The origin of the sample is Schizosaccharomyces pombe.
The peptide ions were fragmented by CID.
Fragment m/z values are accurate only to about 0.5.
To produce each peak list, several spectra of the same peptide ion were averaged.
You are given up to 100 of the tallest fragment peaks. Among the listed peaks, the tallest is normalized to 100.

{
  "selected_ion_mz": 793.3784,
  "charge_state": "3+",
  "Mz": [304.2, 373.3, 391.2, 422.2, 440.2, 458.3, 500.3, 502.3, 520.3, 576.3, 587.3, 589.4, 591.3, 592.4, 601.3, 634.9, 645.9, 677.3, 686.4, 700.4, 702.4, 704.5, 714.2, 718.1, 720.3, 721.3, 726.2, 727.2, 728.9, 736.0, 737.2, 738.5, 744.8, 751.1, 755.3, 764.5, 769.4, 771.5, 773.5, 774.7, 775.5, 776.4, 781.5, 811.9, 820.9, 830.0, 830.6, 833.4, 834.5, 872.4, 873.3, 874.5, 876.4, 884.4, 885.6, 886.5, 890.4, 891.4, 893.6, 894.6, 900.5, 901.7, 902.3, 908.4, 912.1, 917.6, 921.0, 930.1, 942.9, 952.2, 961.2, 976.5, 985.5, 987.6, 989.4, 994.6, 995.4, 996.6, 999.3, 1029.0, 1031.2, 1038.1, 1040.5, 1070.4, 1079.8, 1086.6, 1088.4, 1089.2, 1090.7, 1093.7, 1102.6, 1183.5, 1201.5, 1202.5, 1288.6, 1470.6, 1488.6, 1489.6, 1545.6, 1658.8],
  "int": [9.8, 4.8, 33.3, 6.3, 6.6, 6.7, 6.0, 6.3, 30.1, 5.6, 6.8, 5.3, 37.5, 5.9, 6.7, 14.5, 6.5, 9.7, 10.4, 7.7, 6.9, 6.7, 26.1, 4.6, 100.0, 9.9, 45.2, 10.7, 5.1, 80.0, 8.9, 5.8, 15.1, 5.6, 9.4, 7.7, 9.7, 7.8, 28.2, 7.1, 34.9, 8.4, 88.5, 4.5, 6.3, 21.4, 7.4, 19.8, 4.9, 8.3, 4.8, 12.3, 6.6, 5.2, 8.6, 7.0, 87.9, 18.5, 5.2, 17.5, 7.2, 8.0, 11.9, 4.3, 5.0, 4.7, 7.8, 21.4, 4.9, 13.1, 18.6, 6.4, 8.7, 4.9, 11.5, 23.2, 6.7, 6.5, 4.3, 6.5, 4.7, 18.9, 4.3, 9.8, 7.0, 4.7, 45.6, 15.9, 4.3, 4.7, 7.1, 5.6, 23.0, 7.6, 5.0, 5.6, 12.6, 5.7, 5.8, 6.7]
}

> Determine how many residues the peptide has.
Residue count: 23.

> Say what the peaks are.
304.2 y2; 391.2 y3; 520.3 y4; 591.3 y5; 720.3 y6; 833.4 y7; 890.4 y8; 589.4 y11++; 645.9 y12++; 917.6 y17++; 961.2 y18++; 458.3 b5; 902.3 b9; 1201.5 b12; 601.3 b12++; 1288.6 b13; 1488.6 b15; 744.8 b15++; 773.5 b16++; 1658.8 b17; 830.0 b17++; 894.6 b18++; 930.1 b19++; 994.6 b20++; 1038.1 b21++; 1102.6 b22++; 502.3 y4-H2O; 702.4 y6-H2O; 872.4 y8-H2O; 952.2 y18-H2O++; 440.2 b5-H2O; 755.3 b8-H2O; 884.4 b9-H2O; 1070.4 b11-H2O; 1183.5 b12-H2O; 736.0 b15-H2O++; 820.9 b17-H2O++; 885.6 b18-H2O++; 921.0 b19-H2O++; 985.5 b20-H2O++; 1029.0 b21-H2O++; 686.4 b14-H2O++ or y13-H2O++; 989.4 b10 or y9; 1088.4 b11 or y21++; 721.3 y6 isotope; 834.5 y7 isotope; 873.3 y8-H2O isotope; 891.4 y8 isotope; 1202.5 b12 isotope; 1489.6 b15 isotope

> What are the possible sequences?
* DSPSASDIESVLSTVGIEAESER	99%